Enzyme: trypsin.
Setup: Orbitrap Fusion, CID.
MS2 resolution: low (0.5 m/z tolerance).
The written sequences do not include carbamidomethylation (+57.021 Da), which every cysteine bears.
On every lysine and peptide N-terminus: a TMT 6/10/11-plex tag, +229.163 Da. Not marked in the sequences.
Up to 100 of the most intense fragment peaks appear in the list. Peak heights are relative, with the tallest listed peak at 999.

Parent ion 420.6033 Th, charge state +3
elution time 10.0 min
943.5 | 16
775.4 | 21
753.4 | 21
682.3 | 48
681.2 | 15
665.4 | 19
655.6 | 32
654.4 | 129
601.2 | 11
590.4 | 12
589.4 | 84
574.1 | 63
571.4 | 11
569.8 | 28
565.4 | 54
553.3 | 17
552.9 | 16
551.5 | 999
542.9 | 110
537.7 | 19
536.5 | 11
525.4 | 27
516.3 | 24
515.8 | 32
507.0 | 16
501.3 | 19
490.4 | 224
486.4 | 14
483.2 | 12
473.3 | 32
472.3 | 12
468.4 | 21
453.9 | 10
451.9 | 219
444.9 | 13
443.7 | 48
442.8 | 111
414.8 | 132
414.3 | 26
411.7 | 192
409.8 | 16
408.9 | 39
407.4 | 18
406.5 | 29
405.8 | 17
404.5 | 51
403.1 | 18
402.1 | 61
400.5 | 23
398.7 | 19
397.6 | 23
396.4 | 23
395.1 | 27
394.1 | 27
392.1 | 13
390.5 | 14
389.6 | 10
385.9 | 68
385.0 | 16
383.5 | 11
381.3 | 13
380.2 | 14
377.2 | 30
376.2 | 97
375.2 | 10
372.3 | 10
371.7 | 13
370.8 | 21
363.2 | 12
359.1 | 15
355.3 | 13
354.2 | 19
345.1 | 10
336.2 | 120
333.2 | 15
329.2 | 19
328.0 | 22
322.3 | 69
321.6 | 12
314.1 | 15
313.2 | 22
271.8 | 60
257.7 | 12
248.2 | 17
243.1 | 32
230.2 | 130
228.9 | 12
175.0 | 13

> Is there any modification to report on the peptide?
No, nothing to report.

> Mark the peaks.
* 376.2 = y1
* 490.4 = y2
* 589.4 = y3
* 775.4 = y5
* 271.8 = b3^2+
* 336.2 = b4^2+
* 385.9 = b5^2+
* 442.8 = b6^2+
* 473.3 = y2-NH3
* 468.4 = b2-NH3
* 525.4 = b3-NH3
* 654.4 = b4-NH3
* 414.8 = p-H2O^3+
* 377.2 = y1 13C
* 590.4 = y3 13C

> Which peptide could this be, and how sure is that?
VRGEVNK
Posterior probability: 99%
Competing matches: nothing close

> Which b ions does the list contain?
b3, b4, b5 and b6.

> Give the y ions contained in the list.
y1, y2, y3 and y5.

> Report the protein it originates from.
Isoleucine--tRNA ligase (ileS, Q8XA49), residues 815 to 821.

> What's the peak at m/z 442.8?
m/z: 442.8 | Ion: b6^2+ | Description: the first 6 residues (VRGEVN), charge 2+